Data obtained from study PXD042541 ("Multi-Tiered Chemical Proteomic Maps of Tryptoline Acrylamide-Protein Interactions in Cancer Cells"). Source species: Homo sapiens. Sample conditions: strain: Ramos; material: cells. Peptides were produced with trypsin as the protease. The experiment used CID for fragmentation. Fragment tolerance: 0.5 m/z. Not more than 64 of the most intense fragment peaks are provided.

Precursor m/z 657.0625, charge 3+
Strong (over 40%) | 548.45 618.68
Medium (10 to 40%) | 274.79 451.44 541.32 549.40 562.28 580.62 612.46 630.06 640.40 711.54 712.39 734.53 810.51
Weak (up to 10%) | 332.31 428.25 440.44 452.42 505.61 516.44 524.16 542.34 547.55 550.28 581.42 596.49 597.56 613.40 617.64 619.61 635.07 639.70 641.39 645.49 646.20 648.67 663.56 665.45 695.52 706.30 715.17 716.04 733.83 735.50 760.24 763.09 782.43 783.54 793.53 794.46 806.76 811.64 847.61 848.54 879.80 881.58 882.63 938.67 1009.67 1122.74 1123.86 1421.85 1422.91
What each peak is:
y2 2+	274.79
y3 2+	332.31
b4	428.25
y1	451.44
y1 13C	452.42
b10 2+	505.61
y7 2+	516.44
b5	541.32
b5 13C	542.34
y2	548.45
y2 13C	549.40
b11 2+	562.28
y8 2+	580.62
a6	612.46
b12 2+	618.68
y9 2+	630.06
b6	640.40
b6 13C	641.39
y3	663.56
y10 2+	665.45
b7 or b14 2+	711.54
y11 2+	715.17
y4	734.53
y4 13C	735.50
b15 2+	760.24
b8-NH3	793.53
b8	810.51
b8 13C	811.64
y5	847.61
y5 13C	848.54
b9	938.67
b10	1009.67
b11	1122.74
b11 13C	1123.86
b14	1421.85
b14 13C	1422.91
ID: INEAIVAVQAIIADPK[+304.2071]
Chance of being right: 0.99
PTMs: a TMTpro tag on K16
Calculated monoisotopic mass: 1968.1580 Da
Explained intensity: 78%
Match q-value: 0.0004
From protein: RNA transcription, translation and transport factor protein (RTRAF, Q9Y224)
Protein positions: 219-234
Species: Homo sapiens